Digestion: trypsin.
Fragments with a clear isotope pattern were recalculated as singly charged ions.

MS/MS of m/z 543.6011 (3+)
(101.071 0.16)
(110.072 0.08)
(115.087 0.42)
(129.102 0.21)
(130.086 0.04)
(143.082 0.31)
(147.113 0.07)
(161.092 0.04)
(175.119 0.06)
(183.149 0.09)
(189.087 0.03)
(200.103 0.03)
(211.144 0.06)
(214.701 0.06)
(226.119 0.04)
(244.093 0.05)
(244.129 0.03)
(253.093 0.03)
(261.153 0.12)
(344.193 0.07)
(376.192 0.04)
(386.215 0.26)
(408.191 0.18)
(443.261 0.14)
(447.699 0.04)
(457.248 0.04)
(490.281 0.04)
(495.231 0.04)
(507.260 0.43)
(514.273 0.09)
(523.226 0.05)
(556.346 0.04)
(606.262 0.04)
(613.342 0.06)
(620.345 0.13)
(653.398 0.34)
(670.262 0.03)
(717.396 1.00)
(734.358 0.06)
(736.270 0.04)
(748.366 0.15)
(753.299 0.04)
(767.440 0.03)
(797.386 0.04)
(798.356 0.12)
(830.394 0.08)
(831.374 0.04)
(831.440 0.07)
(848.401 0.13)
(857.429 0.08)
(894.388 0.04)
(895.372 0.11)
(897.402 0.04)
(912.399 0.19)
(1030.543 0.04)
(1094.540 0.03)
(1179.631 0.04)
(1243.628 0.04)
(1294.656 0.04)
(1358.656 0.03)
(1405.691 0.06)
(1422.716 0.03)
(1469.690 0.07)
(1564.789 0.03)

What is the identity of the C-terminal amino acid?
K, that is, lysine.

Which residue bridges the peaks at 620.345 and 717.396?
Difference 97.051, in line with proline (P) (residue mass 97.053).

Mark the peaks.
147.113: y1 +K; 261.153: y2 +N; 408.191: y3 +M(+15.99); 507.260: y4 +V; 620.345: y5 +L; 717.396: y6 +P; 831.440: y7 +N; 1243.628: y10 +HM(+15.99)K; 1358.656: y11 +D; 143.082: b2 +AA; 523.226: b5 +QDH; 670.262: b6 +M(+15.99); 798.356: b7 +K; 912.399: b8 +N; 129.102: y1-H2O; 130.086: y1-NH3; 244.129: y2-NH3; 344.193: y3-CH4SO; 443.261: y4-CH4SO; 556.346: y5-CH4SO; 653.398: y6-CH4SO; 767.440: y7-CH4SO; 1179.631: y10-CH4SO; 1294.656: y11-CH4SO; 1422.716: y12-CH4SO; 1469.690: y12-NH3; 606.262: b6-CH4SO; 734.358: b7-CH4SO; 848.401: b8-CH4SO; 894.388: b8-H2O; 895.372: b8-NH3; 447.699: b8-H2O++; 115.087: a2; 495.231: a5; 183.149: internal PL-CO; 200.103: internal AQ; 211.144: internal PL; 244.093: internal QD; 253.093: internal DH; 457.248: internal PLVM(+15.99); 101.071: Imm-Q; 110.072: Imm-H

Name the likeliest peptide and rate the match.
* AAQDHM(+15.99)KNPLVM(+15.99)NK - 99%

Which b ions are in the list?
b2, b5, b6, b7 and b8.

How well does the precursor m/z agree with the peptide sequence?
The calculated m/z is 543.6010, so the error is +0.3 ppm.